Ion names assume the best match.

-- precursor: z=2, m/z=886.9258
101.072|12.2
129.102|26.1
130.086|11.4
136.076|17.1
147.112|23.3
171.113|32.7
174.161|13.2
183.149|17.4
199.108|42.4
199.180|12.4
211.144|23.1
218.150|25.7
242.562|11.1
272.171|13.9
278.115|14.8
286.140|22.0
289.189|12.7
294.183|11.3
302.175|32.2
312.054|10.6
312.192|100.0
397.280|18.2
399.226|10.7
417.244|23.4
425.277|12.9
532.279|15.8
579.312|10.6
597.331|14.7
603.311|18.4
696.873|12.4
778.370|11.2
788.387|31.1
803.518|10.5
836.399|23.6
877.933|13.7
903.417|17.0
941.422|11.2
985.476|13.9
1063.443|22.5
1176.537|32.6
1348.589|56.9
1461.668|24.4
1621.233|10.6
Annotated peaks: 101.072 is Q immonium, 129.102 is y1-H2O, 130.086 is y1-NH3, 147.112 is y1, 171.113 is a2, 183.149 is internal-PL-CO, 199.108 is b2, 211.144 is internal-PL, 218.150 is y2, 286.140 is internal-ID[Carbamidomethyl], 289.189 is y3, 294.183 is b3-H2O, 312.192 is b3, 397.280 is a4, 399.226 is internal-LID[Carbamidomethyl], 417.244 is y4, 425.277 is b4, 532.279 is y5, 579.312 is b5-H2O, 597.331 is b5, 603.311 is y6, 788.387 is y8, 836.399 is y15++, 877.933 is p-H2O++, 903.417 is y9, 985.476 is b8, 1063.443 is y10, 1176.537 is y11, 1348.589 is y12, 1461.668 is y13
Assignment: TPLID[Carbamidomethyl]LC[Carbamidomethyl]DGQADQAAK
P(correct): 90%
Also possible: nothing close
Mods: carbamidomethylation on D5 and carbamidomethylation on C7
Formula: C73H121N21O28S
Theoretical neutral mass: 1771.8411 Da
Error: -2.3 ppm
Share of listed intensity explained: 80%
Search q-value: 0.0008
Taxon: Homo sapiens
Order taken from the database: G9-Q10

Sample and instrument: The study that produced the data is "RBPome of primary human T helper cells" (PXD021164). Species sampled: Homo sapiens. Recorded for this sample: material: induced regulatory CD4+ T cells; treatment: UV crosslinking; extract: oligo-dT RNA interactome capture eluate, RNase treated. For digestion, trypsin was used. Which instrument and fragmentation? Q Exactive HF and HCD.